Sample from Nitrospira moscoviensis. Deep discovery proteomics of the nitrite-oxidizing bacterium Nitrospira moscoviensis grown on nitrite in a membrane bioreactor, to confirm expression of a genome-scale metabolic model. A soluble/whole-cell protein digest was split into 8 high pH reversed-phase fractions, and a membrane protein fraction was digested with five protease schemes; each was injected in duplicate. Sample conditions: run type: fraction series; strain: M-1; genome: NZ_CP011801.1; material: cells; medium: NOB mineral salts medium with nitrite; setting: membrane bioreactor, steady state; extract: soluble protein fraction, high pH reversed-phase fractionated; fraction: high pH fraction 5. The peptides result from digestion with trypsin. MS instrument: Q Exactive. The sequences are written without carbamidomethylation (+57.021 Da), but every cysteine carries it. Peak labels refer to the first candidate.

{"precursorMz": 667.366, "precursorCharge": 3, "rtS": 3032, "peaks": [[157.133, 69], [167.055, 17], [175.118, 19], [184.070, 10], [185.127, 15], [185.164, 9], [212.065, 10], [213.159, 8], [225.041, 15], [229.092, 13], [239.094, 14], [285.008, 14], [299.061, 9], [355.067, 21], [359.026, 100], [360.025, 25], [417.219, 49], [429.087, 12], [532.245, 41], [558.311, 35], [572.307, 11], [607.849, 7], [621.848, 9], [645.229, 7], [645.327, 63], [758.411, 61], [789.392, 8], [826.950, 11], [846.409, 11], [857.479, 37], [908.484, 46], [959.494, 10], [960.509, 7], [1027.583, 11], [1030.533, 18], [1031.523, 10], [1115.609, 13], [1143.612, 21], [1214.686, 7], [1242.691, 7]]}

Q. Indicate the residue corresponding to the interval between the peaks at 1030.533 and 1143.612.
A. The distance between the peaks is 113.079, which fits the residue mass of leucine or isoleucine (L/I), 113.084.

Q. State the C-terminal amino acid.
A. R (arginine).

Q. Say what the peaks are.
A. y1 = 175.118 | y3 = 417.219 | y4 = 532.245 | y5 = 645.327 | y6 = 758.411 | y7 = 857.479 | y9 = 1027.583 | y14++ = 826.950 | y15++ = 908.484 | b2 = 185.127 | b9 = 1030.533 | b10 = 1143.612 | b10++ = 572.307 | b11++ = 621.848 | a2 = 157.133 | a10 = 1115.609 | internal IV-CO = 185.164 | internal IV = 213.159

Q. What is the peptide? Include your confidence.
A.
#1 AIYKRPEDGIVLIDQNR	very high, 99%

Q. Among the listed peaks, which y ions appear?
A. y1, y3, y4, y5, y6, y7, y9, y14 and y15.

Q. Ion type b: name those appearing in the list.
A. b2, b9, b10 and b11.

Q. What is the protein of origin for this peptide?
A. Putative Nitrite oxidoreductase, beta subunit (NITMOv2_4027, A0A0K2GHK9), residues 202 to 218 (not unique: other genes encoding it, 4).